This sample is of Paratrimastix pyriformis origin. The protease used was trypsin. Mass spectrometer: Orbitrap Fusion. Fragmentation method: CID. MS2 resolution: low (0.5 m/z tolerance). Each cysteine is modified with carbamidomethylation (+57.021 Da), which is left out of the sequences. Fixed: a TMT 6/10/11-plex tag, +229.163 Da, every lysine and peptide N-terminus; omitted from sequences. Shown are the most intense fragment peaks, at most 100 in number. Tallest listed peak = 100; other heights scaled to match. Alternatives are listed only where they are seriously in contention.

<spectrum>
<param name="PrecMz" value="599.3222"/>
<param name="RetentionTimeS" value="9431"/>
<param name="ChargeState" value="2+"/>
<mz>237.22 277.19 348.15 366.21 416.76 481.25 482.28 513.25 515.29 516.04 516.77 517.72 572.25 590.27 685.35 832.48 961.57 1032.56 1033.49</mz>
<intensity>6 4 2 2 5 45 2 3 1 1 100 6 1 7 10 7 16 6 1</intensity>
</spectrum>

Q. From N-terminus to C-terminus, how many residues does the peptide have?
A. A total of 8 residues.

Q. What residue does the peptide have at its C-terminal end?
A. Residue: phenylalanine (F).

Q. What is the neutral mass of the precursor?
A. M = (m/z − 1.00728) × 2 = 1196.630 Da.

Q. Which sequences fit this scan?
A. VNEIFEAF - very high

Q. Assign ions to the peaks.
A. 237.22 (y2) | 348.15 (y3-H2O) | 366.21 (y3) | 513.25 (y4) | 572.25 (b3) | 590.27 (prec-H2O++) | 685.35 (b4) | 832.48 (b5) | 961.57 (b6) | 1032.56 (b7) | 1033.49 (b7 M+1)